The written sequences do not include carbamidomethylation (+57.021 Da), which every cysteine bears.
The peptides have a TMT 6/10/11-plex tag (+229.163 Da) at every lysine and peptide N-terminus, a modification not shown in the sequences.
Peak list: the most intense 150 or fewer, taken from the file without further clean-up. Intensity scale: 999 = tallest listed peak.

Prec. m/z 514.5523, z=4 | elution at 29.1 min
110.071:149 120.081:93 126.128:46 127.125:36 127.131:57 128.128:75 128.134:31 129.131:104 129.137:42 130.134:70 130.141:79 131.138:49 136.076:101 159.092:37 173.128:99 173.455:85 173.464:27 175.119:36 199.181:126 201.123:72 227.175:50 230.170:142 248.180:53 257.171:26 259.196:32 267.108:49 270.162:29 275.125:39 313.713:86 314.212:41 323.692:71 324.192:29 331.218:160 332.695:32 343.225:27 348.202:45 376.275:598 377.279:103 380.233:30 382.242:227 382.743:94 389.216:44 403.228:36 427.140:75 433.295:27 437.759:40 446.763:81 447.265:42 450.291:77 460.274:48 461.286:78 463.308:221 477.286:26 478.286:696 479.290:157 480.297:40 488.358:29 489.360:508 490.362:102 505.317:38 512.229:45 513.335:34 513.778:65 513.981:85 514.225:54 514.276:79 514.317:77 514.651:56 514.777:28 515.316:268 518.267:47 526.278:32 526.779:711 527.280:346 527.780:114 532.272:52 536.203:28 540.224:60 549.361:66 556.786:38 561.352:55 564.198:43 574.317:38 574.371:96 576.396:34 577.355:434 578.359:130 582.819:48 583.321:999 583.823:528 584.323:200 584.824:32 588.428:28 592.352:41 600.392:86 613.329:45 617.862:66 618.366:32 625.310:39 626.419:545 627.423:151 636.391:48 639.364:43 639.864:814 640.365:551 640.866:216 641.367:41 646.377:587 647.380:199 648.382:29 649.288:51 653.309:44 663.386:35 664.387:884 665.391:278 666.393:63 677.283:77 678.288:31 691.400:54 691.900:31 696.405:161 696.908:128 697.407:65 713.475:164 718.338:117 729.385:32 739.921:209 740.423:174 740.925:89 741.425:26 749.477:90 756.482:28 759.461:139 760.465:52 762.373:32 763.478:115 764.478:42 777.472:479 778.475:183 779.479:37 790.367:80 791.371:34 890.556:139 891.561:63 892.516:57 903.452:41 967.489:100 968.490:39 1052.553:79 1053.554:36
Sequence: TFVSLLICEHHLK, probability 99%
Modifications: only the fixed ones
Calculated mass: 2054.1752 Da
Precursor mass error: +2.4 ppm
Share of listed intensity explained: 81%
Backbone bonds with an ion: 12 of 12
Protein match: Antiviral innate immune response receptor RIG-I (RIGI, O95786)
Protein's organism: Homo sapiens
Precursor neutral mass: 2054.180 Da
Peak labels:
| m/z | ion |
|---|---|
| 110.07 | imm. H |
| 120.08 | imm. F |
| 126.13 | reporter |
| 127.13 | reporter |
| 127.13 | reporter |
| 128.13 | reporter |
| 128.13 | reporter |
| 129.13 | reporter |
| 129.14 | reporter |
| 130.13 | reporter |
| 130.14 | reporter |
| 131.14 | reporter |
| 173.13 | internal SL-CO |
| 199.18 | internal LL-CO |
| 201.12 | internal SL |
| 227.18 | internal LL |
| 230.17 | cleaved tag |
| 267.11 | internal EH |
| 275.13 | internal HH |
| 313.71 | y_3^2 |
| 314.21 | y_3^2 M+1 |
| 331.22 | b_1 |
| 376.28 | y_1 |
| 377.28 | y_1 M+1 |
| 382.24 | y_4^2 |
| 382.74 | y_4^2 M+1 |
| 389.22 | y_7^3 |
| 427.14 | internal CEH |
| 437.76 | y_5-H2O^2 |
| 446.76 | y_5^2 |
| 447.27 | y_5^2 M+1 |
| 450.29 | a_2 |
| 460.27 | b_2-H2O |
| 478.29 | b_2 |
| 479.29 | b_2 M+1 |
| 480.30 | b_2 M+2 |
| 489.36 | y_2 |
| 490.36 | y_2 M+1 |
| 518.27 | y_6-NH3^2 |
| 526.78 | y_6^2 |
| 527.28 | y_6^2 M+1 |
| 527.78 | y_6^2 M+2 |
| 540.22 | internal ICEH |
| 549.36 | a_3 |
| 564.20 | internal CEHH |
| 574.32 | y_7-H2O^2 |
| 577.36 | b_3 |
| 578.36 | b_3 M+1 |
| 583.32 | y_7^2 |
| 583.82 | y_7^2 M+1 |
| 584.32 | y_7^2 M+2 |
| 584.82 | y_7^2 M+3 |
| 626.42 | y_3 |
| 627.42 | y_3 M+1 |
| 636.39 | a_4 |
| 639.86 | y_8^2 |
| 640.37 | y_8^2 M+1 |
| 640.87 | y_8^2 M+2 |
| 641.37 | y_8^2 M+3 |
| 646.38 | b_4-H2O |
| 647.38 | b_4-H2O M+1 |
| 648.38 | b_4-H2O M+2 |
| 664.39 | b_4 |
| 665.39 | b_4 M+1 |
| 666.39 | b_4 M+2 |
| 696.41 | y_9^2 |
| 696.91 | y_9^2 M+1 |
| 697.41 | y_9^2 M+2 |
| 739.92 | y_10^2 |
| 740.42 | y_10^2 M+1 |
| 740.93 | y_10^2 M+2 |
| 741.43 | y_10^2 M+3 |
| 749.48 | a_5 |
| 759.46 | b_5-H2O |
| 760.47 | b_5-H2O M+1 |
| 763.48 | y_4 |
| 764.48 | y_4 M+1 |
| 777.47 | b_5 |
| 778.48 | b_5 M+1 |
| 779.48 | b_5 M+2 |
| 890.56 | b_6 |
| 891.56 | b_6 M+1 |
| 892.52 | y_5 |
| 1052.55 | y_6 |
| 1053.55 | y_6 M+1 |

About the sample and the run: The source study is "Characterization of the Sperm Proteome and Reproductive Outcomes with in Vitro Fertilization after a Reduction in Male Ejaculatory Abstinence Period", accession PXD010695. The biological source of the sample is Homo sapiens. Sample conditions: material: sperm from semen; clinical group: normal. Protease used: trypsin. Measured on Orbitrap Fusion (HCD).